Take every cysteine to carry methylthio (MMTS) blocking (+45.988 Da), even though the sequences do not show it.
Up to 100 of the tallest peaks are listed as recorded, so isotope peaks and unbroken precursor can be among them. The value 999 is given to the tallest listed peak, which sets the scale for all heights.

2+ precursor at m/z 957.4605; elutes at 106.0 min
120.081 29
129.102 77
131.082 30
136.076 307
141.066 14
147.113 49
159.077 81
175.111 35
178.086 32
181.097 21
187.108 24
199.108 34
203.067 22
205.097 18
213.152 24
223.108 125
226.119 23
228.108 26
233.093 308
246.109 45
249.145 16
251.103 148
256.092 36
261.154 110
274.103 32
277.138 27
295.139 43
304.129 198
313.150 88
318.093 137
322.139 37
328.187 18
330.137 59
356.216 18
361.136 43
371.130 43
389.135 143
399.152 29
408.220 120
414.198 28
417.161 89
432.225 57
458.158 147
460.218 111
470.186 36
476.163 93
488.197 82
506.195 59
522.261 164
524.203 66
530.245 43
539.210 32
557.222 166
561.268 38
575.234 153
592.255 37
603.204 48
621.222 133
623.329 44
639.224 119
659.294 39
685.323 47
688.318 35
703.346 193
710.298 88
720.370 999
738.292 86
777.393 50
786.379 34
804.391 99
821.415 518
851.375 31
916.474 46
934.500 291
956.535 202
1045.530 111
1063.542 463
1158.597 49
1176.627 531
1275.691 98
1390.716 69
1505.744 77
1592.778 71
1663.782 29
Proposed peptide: YSASDDVIELTPTNFNK
Confidence: 99%
Modifications: none
Mass error: +0.5 ppm
Neutral mass: 1912.906 Da
Residues the ladder does not order: Y1-S2, P12-T13
Interpreted peaks: 147.113 [y(1)]; 261.154 [y(2)]; 408.220 [y(3)]; 522.261 [y(4)]; 720.370 [y(6)]; 821.415 [y(7)]; 934.500 [y(8)]; 1063.542 [y(9)]; 1176.627 [y(10)]; 1275.691 [y(11)]; 1390.716 [y(12)]; 1505.744 [y(13)]; 1592.778 [y(14)]; 251.103 [b(2)]; 322.139 [b(3)]; 524.203 [b(5)]; 639.224 [b(6)]; 738.292 [b(7)]; 851.375 [b(8)]; 129.102 [y(1)-H2O]; 703.346 [y(6)-NH3]; 804.391 [y(7)-NH3]; 916.474 [y(8)-H2O]; 1045.530 [y(9)-H2O]; 1158.597 [y(10)-H2O]; 233.093 [b(2)-H2O]; 304.129 [b(3)-H2O]; 506.195 [b(5)-H2O]; 621.222 [b(6)-H2O]; 223.108 [a(2)]; 710.298 [a(7)]; 131.082 [SA-CO internal]; 141.066 [SA-H2O internal]; 159.077 [SA internal]; 181.097 [TP-H2O internal]; 199.108 [TP internal]; 203.067 [SD internal]; 246.109 [SAS internal]; 256.092 [ASD-H2O internal]; 274.103 [ASD internal]; 295.139 [PTN-H2O internal]; 313.150 [PTN internal]; 318.093 [SDD internal]; 328.187 [DVI internal]; 356.216 [IEL internal]; 361.136 [SASD internal]; 414.198 [TPTN internal]; 417.161 [SDDV internal]; 460.218 [PTNF internal]; 120.081 [imm. F]; 136.076 [imm. Y]

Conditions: Sample origin: Gallus gallus. Experimental condition: strain: specific-pathogen-free White Leghorn; material: spleen; time: 4 days post-infection. Peptides were generated by digestion with trypsin. Spectra were acquired on Q Exactive.